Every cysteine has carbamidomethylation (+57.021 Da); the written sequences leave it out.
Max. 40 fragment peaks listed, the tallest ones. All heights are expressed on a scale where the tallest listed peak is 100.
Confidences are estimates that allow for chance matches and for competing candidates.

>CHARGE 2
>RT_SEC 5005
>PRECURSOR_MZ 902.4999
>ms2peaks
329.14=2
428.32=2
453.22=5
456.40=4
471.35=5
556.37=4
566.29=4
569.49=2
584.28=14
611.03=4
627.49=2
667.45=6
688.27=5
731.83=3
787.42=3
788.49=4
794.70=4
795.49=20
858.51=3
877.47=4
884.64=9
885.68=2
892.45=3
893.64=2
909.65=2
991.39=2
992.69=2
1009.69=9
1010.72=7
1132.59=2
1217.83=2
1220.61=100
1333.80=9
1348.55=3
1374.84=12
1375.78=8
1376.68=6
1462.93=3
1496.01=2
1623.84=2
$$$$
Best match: EVIELPLTNPELFQR[+6.0201] (99%)
Mass error: -1.2 ppm; Cleavages seen: 11 of 14; Source protein: 26S proteasome regulatory subunit 10B (Psmc6, P62334); Residues: 147-161; Protein's organism: Mus musculus; Measured neutral mass: 1802.985 Da; Order taken from the database: E1-V2, P6-L7, P10-E11
Assignments:
453.22  b4-H2O
456.40  y3
471.35  b4
556.37  a5
566.29  b5-H2O
569.49  y4
584.28  b5
611.03  y10^2
667.45  y11^2
788.49  y13^2
794.70  b7
795.49  y6
877.47  b8-H2O
892.45  y7-NH3
893.64  y7-NH3 13C
909.65  y7
1009.69  b9
1217.83  b11-H2O
1220.61  y10
1333.80  y11
1462.93  y12
1496.01  b13
1623.84  b14

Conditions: In terms of species, the sample is from Mus musculus. Experimental condition: strain: TtT/GF; material: cultured cells; silac mix: vehicle (light) and SB431542 TGFβ receptor I inhibitor (heavy); fraction: fraction 4. The protein sample was treated with trypsin for digestion. The mass spectrometer was LTQ Orbitrap. Fragment masses are of low resolution, good to about 0.5 m/z.